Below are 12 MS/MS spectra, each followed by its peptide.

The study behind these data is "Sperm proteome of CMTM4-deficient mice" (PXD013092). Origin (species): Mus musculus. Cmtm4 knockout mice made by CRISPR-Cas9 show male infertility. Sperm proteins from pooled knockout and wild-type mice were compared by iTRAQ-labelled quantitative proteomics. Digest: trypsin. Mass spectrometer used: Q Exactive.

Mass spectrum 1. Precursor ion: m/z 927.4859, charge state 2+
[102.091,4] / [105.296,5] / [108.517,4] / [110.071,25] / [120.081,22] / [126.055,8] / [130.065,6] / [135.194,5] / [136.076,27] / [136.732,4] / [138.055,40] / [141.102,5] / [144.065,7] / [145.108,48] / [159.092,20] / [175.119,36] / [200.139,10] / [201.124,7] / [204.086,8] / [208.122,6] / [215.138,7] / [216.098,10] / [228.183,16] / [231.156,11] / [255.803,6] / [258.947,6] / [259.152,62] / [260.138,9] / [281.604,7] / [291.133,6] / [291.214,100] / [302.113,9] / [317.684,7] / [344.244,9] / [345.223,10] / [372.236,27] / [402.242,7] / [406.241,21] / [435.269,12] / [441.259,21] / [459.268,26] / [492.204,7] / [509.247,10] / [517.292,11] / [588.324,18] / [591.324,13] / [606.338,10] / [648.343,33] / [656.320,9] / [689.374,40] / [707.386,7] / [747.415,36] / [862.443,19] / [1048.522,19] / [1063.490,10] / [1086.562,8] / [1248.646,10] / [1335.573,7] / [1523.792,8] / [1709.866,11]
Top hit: [+144.1021]-NISFTVWDVGGQDK[+144.1021] - confident, 99%
Monoisotopic mass: 1852.9563 Da | Share of listed intensity explained: 60%
Interpreted peaks:
- 120.081: immonium F
- 145.108: whole tag
- 159.092: immonium W
- 201.124: int. IS
- 231.156: a1
- 259.152: b1
- 291.214: y1
- 302.113: int. WD
- 344.244: a2
- 372.236: b2
- 406.241: y2
- 441.259: b3-H2O
- 459.268: b3
- 588.324: b4-H2O
- 591.324: y4
- 606.338: b4
- 648.343: y5
- 689.374: b5-H2O
- 707.386: b5
- 747.415: y6
- 862.443: y7
- 1048.522: y8
- 1248.646: y10

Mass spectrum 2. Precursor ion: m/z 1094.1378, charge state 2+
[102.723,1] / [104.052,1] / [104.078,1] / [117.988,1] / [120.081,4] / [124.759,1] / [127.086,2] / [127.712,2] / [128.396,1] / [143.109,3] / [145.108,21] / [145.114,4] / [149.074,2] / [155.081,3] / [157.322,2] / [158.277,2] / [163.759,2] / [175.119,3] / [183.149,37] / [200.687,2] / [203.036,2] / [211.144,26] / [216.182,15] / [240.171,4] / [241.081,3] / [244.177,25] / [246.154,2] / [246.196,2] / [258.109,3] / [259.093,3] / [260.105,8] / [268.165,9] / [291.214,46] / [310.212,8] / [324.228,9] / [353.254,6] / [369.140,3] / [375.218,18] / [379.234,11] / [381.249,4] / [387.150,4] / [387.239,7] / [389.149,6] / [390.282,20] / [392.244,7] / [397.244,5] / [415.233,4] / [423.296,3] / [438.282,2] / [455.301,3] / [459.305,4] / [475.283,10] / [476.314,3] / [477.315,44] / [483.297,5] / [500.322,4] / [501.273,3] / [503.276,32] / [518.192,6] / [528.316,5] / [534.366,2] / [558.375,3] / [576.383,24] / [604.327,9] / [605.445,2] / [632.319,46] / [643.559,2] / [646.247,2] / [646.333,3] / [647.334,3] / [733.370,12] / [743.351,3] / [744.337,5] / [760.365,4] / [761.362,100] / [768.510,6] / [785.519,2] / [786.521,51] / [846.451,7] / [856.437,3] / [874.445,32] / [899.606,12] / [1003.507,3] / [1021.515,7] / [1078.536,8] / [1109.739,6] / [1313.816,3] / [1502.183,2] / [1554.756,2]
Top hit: [+144.1021]-VMQEEIFGPILPIVSVK[+144.1021] - confident, 99%
Monoisotopic mass: 2186.2628 Da | Share of listed intensity explained: 86%
Interpreted peaks:
- 104.052: immonium M
- 120.081: immonium F
- 127.086: int. GP-CO
- 145.108: whole tag
- 155.081: int. GP
- 183.149: int. PI-CO
- 211.144: int. PI
- 216.182: a1
- 241.081: int. EE-H2O
- 244.177: b1
- 258.109: int. QE
- 259.093: int. EE
- 260.105: int. MQ
- 268.165: int. GPI
- 291.214: y1
- 310.212: int. PIV
- 324.228: int. PIL
- 369.140: int. QEE-H2O
- 375.218: b2
- 381.249: int. GPIL
- 387.150: int. QEE
- 389.149: int. MQE
- 390.282: y2
- 397.244: int. PIVS
- 415.233: int. IFGP
- 423.296: int. LPIV
- 459.305: y3-H2O
- 475.283: a3
- 477.315: y3
- 503.276: b3
- 518.192: int. MQEE
- 534.366: int. PILPI
- 558.375: y4-H2O
- 576.383: y4
- 604.327: a4
- 632.319: b4
- 733.370: a5
- 743.351: b5-H2O
- 744.337: b5-NH3
- 761.362: b5
- 768.510: y6-H2O
- 786.521: y6
- 846.451: a6
- 856.437: b6-H2O
- 874.445: b6
- 899.606: y7
- 1003.507: b7-H2O
- 1021.515: b7
- 1078.536: b8
- 1109.739: y9

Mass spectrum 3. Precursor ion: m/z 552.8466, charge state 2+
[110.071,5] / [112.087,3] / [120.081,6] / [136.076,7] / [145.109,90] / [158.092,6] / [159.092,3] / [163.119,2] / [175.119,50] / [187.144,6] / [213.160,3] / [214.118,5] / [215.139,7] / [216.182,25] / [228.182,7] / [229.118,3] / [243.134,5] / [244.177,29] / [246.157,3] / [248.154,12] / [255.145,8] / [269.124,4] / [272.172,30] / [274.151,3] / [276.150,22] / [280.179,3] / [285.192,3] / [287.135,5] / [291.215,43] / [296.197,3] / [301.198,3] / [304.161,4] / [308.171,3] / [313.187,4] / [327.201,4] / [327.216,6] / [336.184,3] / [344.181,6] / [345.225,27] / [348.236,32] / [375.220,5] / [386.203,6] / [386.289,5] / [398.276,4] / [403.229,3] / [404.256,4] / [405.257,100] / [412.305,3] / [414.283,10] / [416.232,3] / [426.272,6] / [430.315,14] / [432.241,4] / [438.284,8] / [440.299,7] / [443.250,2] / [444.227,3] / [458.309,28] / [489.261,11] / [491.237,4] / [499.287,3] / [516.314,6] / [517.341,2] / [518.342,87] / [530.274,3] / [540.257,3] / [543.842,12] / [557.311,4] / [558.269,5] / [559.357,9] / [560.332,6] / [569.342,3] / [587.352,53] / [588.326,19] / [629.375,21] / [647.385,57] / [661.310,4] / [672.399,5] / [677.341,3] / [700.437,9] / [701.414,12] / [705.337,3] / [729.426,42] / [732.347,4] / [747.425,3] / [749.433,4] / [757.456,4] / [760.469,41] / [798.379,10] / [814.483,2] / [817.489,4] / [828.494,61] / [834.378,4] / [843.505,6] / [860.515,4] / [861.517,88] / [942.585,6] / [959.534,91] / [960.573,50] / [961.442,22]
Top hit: [+144.1021]-VTLELGGK[+144.1021] - confident, 99%
Monoisotopic mass: 1103.6794 Da | Share of listed intensity explained: 55%
Interpreted peaks:
- 145.109: whole tag
- 187.144: int. TL-CO
- 215.139: int. TL
- 216.182: a1
- 243.134: int. LE
- 244.177: b1
- 291.215: y1
- 327.216: b2-H2O
- 344.181: int. TLE
- 345.225: b2
- 348.236: y2
- 405.257: y3
- 430.315: a3
- 440.299: b3-H2O
- 458.309: b3
- 518.342: y4
- 543.842: precursor-H2O++
- 559.357: a4
- 569.342: b4-H2O
- 587.352: b4
- 629.375: y5-H2O
- 647.385: y5
- 700.437: b5
- 757.456: b6
- 760.469: y6
- 814.483: b7
- 843.505: y7-H2O
- 861.517: y7

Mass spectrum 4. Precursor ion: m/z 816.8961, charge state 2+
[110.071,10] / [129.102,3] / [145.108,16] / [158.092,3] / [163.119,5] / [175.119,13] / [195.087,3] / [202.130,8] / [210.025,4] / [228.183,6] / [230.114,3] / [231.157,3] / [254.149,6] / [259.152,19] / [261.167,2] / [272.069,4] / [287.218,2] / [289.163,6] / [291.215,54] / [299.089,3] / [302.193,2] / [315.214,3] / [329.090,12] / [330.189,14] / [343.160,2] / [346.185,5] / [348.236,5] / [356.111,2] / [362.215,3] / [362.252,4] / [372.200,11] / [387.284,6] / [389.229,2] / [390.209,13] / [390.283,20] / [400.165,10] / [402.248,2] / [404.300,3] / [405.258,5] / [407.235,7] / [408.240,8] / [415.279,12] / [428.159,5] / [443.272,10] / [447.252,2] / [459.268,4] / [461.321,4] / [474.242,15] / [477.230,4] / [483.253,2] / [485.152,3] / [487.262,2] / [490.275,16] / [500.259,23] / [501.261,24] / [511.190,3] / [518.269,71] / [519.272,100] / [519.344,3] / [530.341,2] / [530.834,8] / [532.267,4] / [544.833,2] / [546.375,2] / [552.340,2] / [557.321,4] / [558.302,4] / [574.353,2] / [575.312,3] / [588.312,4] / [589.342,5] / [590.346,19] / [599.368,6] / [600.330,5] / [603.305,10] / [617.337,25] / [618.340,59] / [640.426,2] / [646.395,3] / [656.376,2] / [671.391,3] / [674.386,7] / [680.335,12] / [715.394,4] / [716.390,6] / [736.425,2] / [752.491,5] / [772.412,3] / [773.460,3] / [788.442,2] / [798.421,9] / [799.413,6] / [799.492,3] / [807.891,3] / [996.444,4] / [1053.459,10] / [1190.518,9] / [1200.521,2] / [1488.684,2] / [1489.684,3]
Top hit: [+144.1021]-NALHGSNDFAASER - probable, 90%
Monoisotopic mass: 1631.7774 Da | Share of listed intensity explained: 16% | Organism: Mus musculus
Interpreted peaks:
- 110.071: immonium H
- 145.108: whole tag
- 158.092: y1-NH3
- 175.119: y1
- 231.157: a1
- 259.152: b1
- 302.193: a2
- 330.189: b2
- 415.279: a3
- 443.272: b3
- 477.230: b8++
- 680.335: y6
- 807.891: precursor-H2O++
- 996.444: y9
- 1053.459: y10
- 1190.518: y11

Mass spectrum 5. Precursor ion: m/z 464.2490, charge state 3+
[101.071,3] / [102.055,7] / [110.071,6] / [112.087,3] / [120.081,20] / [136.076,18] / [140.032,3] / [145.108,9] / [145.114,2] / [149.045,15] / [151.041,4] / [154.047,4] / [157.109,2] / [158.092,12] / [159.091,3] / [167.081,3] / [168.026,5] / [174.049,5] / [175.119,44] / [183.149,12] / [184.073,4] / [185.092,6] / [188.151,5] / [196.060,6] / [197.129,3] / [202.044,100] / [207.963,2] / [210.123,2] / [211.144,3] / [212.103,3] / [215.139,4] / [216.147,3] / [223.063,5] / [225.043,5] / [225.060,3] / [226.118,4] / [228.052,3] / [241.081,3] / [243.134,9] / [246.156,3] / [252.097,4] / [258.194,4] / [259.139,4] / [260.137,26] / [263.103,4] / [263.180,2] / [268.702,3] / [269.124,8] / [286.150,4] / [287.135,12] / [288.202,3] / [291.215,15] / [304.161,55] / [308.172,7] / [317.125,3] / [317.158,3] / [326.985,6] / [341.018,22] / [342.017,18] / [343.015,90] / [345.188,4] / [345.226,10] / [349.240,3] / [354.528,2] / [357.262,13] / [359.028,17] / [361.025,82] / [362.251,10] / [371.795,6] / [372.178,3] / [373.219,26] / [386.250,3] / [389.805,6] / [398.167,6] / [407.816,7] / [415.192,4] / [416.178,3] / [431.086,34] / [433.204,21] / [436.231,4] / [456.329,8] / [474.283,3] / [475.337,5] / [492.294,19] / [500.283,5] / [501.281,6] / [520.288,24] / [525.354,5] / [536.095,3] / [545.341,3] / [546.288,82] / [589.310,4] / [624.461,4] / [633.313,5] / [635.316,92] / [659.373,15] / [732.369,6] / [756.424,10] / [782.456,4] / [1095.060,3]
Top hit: [+144.1021]-DLFDPIIEER - confident, 99%
Monoisotopic mass: 1389.7262 Da | Share of listed intensity explained: 45% | Organism: Mus musculus
Interpreted peaks:
- 102.055: immonium E
- 112.087: immonium R-NH3
- 120.081: immonium F
- 145.108: whole tag
- 157.109: y1-H2O
- 158.092: y1-NH3
- 175.119: y1
- 183.149: int. PI-CO
- 211.144: int. PI
- 215.139: int. IE-CO
- 243.134: int. IE
- 260.137: b1
- 263.103: int. FD
- 286.150: y2-H2O
- 287.135: y2-NH3
- 304.161: y2
- 345.226: a2
- 372.178: int. IEE
- 373.219: b2
- 415.192: y3-H2O
- 416.178: y3-NH3
- 433.204: y3
- 436.231: y7++
- 492.294: a3
- 520.288: b3
- 546.288: y4
- 635.316: b4
- 659.373: y5
- 732.369: b5
- 756.424: y6

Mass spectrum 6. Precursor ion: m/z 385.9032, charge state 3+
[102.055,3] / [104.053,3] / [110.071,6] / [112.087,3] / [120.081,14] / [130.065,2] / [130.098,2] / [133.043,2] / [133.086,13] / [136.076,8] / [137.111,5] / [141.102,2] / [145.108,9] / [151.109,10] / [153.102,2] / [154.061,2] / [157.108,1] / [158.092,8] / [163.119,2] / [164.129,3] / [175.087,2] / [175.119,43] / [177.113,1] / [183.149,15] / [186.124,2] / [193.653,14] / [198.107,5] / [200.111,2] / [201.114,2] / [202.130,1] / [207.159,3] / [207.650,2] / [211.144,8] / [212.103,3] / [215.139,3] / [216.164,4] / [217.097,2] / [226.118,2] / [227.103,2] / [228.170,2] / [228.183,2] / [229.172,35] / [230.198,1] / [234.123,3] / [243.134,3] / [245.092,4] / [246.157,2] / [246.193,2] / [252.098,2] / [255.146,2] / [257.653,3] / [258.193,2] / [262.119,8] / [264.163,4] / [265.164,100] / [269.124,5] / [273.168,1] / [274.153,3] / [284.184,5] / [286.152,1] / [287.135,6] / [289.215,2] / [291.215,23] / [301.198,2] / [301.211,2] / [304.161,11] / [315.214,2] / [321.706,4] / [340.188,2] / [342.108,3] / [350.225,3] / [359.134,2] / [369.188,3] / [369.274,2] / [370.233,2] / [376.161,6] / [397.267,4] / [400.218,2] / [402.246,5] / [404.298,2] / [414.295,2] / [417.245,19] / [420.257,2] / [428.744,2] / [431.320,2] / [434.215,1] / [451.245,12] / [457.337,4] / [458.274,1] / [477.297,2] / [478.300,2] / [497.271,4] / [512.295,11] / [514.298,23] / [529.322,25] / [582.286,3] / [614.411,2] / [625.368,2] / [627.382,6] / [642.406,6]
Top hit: [+144.1021]-RLDLPIER - confident, 99%
Monoisotopic mass: 1154.6893 Da | Share of listed intensity explained: 55% | Organism: Mus musculus
Interpreted peaks:
- 102.055: immonium E
- 112.087: immonium R-NH3
- 145.108: whole tag
- 151.109: b1++
- 157.108: y1-H2O
- 158.092: y1-NH3
- 175.119: y1
- 183.149: int. LP-CO
- 207.650: b2++
- 211.144: int. LP
- 215.139: int. IE-CO
- 243.134: int. IE
- 257.653: y4++
- 265.164: b3++
- 286.152: y2-H2O
- 287.135: y2-NH3
- 301.211: b1
- 304.161: y2
- 321.706: b4++
- 340.188: int. PIE
- 370.233: b5++
- 397.267: b2-NH3
- 400.218: y3-NH3
- 414.295: b2
- 417.245: y3
- 497.271: y4-NH3
- 512.295: b3-NH3
- 514.298: y4
- 529.322: b3
- 614.411: a4
- 627.382: y5
- 642.406: b4

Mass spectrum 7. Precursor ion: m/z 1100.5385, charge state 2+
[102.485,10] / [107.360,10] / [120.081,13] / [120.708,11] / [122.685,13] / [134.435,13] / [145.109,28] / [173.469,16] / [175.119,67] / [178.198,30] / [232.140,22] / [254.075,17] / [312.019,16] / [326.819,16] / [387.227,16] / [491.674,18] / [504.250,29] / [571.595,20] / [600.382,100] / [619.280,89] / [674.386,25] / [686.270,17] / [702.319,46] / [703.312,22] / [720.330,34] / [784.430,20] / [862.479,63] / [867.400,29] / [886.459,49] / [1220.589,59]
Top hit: [+144.1021]-STNGDTFLGGEDFDQALLR - confident, 99%
Monoisotopic mass: 2199.0566 Da | Share of listed intensity explained: 63% | Organism: Mus musculus
Interpreted peaks:
- 120.081: immonium F
- 145.109: whole tag
- 175.119: y1
- 232.140: b1
- 504.250: b4
- 600.382: y5
- 619.280: b5
- 702.319: b6-H2O
- 720.330: b6
- 862.479: y7
- 867.400: b7
- 1220.589: y11

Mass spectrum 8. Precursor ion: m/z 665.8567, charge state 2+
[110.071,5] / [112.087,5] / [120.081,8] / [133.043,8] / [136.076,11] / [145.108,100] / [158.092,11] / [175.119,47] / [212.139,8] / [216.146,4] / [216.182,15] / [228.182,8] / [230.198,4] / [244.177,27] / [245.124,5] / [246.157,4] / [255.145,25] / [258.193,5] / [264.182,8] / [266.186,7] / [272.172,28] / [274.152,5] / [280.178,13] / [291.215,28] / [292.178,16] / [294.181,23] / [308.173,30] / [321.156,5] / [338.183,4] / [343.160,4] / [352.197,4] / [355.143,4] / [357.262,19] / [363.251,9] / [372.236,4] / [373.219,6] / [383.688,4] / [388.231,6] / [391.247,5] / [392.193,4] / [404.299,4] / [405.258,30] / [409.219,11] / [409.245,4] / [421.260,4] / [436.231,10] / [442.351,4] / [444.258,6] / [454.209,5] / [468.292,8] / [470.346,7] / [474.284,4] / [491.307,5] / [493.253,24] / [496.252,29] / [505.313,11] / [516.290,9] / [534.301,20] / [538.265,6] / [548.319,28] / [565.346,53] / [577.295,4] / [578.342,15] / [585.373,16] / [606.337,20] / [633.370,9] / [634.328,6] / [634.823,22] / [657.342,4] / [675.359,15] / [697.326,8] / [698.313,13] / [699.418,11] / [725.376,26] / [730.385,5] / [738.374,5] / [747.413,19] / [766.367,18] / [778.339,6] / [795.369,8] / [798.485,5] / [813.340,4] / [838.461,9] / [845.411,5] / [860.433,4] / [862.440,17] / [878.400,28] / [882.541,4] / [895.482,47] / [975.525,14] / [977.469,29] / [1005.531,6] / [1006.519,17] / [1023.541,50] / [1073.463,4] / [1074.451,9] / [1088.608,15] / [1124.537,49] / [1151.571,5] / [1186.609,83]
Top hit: [+144.1021]-YQGLC[+57.0215]PPVPR - confident, 99%
Monoisotopic mass: 1329.6985 Da | Share of listed intensity explained: 45%
Interpreted peaks:
- 112.087: immonium R-NH3
- 133.043: immonium C(cam)
- 136.076: immonium Y
- 145.108: whole tag
- 158.092: y1-NH3
- 175.119: y1
- 255.145: y2-NH3
- 272.172: y2
- 280.178: a1
- 294.181: int. PPV
- 308.173: b1
- 355.143: int. C[+57.0215]PP
- 436.231: b2
- 454.209: int. C[+57.0215]PPV
- 468.292: y4
- 493.253: b3
- 548.319: y5-NH3
- 565.346: y5
- 578.342: a4
- 606.337: b4
- 657.342: precursor-NH3++
- 725.376: y6
- 738.374: a5
- 766.367: b5
- 838.461: y7
- 845.411: b6-H2O
- 895.482: y8
- 1006.519: y9-NH3
- 1023.541: y9

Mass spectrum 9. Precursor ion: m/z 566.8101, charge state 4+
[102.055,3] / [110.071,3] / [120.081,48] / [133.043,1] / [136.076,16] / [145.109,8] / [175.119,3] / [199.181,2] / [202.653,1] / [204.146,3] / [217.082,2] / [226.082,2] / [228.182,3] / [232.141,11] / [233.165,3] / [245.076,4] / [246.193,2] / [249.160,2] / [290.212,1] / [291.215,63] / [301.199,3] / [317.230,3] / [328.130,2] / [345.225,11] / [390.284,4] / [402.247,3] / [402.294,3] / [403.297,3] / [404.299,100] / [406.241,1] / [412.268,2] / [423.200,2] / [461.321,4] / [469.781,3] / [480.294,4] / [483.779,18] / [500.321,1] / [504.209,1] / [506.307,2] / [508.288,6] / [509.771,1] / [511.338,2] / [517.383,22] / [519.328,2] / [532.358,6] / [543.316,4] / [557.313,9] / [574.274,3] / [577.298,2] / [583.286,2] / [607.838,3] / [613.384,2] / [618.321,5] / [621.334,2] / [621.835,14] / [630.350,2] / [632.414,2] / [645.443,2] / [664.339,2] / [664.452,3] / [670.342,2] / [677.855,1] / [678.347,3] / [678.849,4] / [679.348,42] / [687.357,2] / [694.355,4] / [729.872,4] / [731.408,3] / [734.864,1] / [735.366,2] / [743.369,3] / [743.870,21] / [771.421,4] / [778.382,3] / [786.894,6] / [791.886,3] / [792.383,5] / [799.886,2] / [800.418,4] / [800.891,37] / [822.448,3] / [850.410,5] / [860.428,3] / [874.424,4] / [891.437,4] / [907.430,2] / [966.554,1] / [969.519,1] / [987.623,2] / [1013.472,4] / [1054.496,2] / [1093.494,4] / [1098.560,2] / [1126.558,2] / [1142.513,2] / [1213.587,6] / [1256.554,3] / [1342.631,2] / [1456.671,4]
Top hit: [+144.1021]-SIYGEK[+144.1021]FEDENFILK[+144.1021] - confident, 99%
Monoisotopic mass: 2263.2102 Da | Share of listed intensity explained: 72% | Organism: Mus musculus
Interpreted peaks:
- 102.055: immonium E
- 120.081: immonium F
- 136.076: immonium Y
- 145.109: whole tag
- 202.653: y2++
- 204.146: a1
- 217.082: int. ED-CO
- 232.141: b1
- 245.076: int. ED
- 291.215: y1
- 317.230: a2
- 345.225: b2
- 402.247: int. EK[+144.1021]
- 404.299: y2
- 480.294: a3
- 483.779: b6++
- 508.288: b3
- 517.383: y3
- 557.313: b7++
- 621.835: b8++
- 664.339: int. K[+144.1021]FED
- 664.452: y4
- 670.342: b9-H2O++
- 679.348: b9++
- 694.355: b5
- 734.864: b10-H2O++
- 735.366: b10-H2O++ isotope
- 743.870: b10++
- 791.886: b11-H2O++
- 792.383: b11-NH3++
- 800.891: b11++
- 874.424: b12++
- 966.554: b6

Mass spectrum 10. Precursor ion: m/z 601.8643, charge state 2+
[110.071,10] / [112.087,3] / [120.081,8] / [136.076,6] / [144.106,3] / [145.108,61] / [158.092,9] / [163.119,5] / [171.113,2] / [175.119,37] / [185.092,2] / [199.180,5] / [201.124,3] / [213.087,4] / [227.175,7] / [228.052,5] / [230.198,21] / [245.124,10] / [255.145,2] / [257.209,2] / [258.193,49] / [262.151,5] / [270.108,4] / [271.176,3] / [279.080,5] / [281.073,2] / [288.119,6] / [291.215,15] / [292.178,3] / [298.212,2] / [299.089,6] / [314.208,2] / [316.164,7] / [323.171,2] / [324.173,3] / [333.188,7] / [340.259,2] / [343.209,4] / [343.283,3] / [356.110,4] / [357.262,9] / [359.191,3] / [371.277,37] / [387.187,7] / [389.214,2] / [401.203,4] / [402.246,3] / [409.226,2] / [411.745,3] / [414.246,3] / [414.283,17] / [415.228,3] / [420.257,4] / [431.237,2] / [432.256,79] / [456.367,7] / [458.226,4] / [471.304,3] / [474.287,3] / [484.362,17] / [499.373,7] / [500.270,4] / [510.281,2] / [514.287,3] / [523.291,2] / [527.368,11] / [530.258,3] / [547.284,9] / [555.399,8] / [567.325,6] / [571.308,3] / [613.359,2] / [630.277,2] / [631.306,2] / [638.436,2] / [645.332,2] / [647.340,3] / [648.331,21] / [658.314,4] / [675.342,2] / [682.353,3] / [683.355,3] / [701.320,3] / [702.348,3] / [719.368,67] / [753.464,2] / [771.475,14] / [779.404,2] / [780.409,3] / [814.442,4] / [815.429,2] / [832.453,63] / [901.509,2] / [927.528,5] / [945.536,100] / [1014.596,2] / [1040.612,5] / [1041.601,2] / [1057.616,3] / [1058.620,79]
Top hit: [+144.1021]-ILIATDVASR - probable, 95%; else [+144.1021]-ILLATDVASR - unlikely, 5%
Mass alone cannot separate the I and L versions.
Monoisotopic mass: 1201.7152 Da | Share of listed intensity explained: 69%
Interpreted peaks for the first candidate:
- 112.087: immonium R-NH3
- 145.108: whole tag
- 158.092: y1-NH3
- 171.113: int. VA
- 175.119: y1
- 199.180: int. LI-CO
- 227.175: int. LI
- 230.198: a1
- 245.124: y2-NH3
- 258.193: b1
- 262.151: y2
- 270.108: int. ATD-H2O
- 288.119: int. ATD
- 298.212: int. LIA
- 316.164: y3-NH3
- 333.188: y3
- 343.283: a2
- 371.277: b2
- 387.187: int. ATDV
- 401.203: int. IATD
- 414.246: y4-H2O
- 415.228: y4-NH3
- 432.256: y4
- 456.367: a3
- 484.362: b3
- 530.258: y5-NH3
- 547.284: y5
- 555.399: b4
- 631.306: y6-NH3
- 638.436: b5-H2O
- 648.331: y6
- 702.348: y7-NH3
- 719.368: y7
- 753.464: b6-H2O
- 771.475: b6
- 814.442: y8-H2O
- 815.429: y8-NH3
- 832.453: y8
- 927.528: y9-H2O
- 945.536: y9

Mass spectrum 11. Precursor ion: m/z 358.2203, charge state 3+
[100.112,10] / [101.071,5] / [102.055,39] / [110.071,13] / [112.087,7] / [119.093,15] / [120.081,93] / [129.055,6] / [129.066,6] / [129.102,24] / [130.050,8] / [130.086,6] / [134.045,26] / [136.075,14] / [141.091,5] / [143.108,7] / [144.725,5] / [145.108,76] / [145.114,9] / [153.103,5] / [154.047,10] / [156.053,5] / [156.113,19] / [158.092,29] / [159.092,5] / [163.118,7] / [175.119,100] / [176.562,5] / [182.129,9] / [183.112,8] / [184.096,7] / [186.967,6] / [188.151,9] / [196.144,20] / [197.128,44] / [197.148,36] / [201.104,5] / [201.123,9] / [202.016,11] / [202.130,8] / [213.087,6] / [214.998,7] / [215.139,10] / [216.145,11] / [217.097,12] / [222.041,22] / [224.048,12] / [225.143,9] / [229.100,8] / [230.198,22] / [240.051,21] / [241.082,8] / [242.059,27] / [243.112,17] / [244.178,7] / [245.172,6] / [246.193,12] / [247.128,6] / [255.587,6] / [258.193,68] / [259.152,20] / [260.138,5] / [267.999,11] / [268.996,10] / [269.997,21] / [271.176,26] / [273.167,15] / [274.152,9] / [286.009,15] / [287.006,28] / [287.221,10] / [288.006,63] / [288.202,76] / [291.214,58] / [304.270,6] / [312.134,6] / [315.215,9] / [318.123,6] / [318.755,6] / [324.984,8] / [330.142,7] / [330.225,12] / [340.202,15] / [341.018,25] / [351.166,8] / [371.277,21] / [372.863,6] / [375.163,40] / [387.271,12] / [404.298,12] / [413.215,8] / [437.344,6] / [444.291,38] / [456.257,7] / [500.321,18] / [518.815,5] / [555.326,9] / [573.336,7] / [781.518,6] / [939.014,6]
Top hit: [+144.1021]-LLEEGVLR - confident, 99%
Monoisotopic mass: 1071.6410 Da | Share of listed intensity explained: 32% | Organism: Mus musculus
Interpreted peaks:
- 102.055: immonium E
- 112.087: immonium R-NH3
- 145.108: whole tag
- 158.092: y1-NH3
- 175.119: y1
- 230.198: a1
- 258.193: b1
- 271.176: y2-NH3
- 288.202: y2
- 371.277: b2
- 387.271: y3
- 444.291: y4
- 500.321: b3
- 555.326: y5-H2O
- 573.336: y5

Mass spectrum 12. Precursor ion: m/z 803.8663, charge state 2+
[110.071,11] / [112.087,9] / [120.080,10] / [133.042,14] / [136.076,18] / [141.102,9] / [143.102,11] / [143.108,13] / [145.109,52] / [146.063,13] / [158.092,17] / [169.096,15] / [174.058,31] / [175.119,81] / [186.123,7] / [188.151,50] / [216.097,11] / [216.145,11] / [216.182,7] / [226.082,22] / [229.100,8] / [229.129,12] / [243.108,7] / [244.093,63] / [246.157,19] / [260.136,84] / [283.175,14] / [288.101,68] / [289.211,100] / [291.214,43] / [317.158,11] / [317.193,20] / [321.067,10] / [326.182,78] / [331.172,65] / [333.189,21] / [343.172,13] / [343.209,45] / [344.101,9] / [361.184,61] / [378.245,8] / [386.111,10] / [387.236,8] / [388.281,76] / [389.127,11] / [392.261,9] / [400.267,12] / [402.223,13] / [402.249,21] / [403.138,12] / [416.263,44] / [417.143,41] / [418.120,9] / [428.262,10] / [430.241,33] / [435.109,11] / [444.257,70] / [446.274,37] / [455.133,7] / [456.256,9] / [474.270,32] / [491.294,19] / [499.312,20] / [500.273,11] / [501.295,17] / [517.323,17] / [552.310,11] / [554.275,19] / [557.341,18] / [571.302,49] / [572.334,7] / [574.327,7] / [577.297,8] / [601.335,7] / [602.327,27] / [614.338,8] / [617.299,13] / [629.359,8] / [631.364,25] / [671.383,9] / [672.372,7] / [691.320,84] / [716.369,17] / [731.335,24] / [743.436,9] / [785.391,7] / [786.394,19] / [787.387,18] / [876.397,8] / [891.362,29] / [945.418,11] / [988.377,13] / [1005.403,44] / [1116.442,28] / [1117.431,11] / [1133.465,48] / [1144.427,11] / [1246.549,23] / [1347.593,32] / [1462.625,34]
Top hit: [+144.1021]-DTLQNC[+57.0215]C[+57.0215]PMPAR - confident, 99%
Monoisotopic mass: 1605.7184 Da | Share of listed intensity explained: 37% | Organism: Mus musculus
Interpreted peaks:
- 112.087: immonium R-NH3
- 133.042: immonium C(cam)
- 145.109: whole tag
- 158.092: y1-NH3
- 175.119: y1
- 229.129: y2-NH3
- 246.157: y2
- 260.136: b1
- 326.182: y3-NH3
- 333.189: a2
- 343.172: b2-H2O
- 343.209: y3
- 361.184: b2
- 403.138: int. QNC[+57.0215]
- 418.120: int. C[+57.0215]C[+57.0215]P
- 435.109: int. NC[+57.0215]C[+57.0215]
- 446.274: a3
- 456.256: b3-H2O
- 474.270: b3
- 554.275: y5-NH3
- 571.302: y5
- 602.327: b4
- 716.369: b5
- 731.335: y6
- 876.397: b6
- 891.362: y7
- 988.377: y8-NH3
- 1005.403: y8
- 1246.549: y10
- 1347.593: y11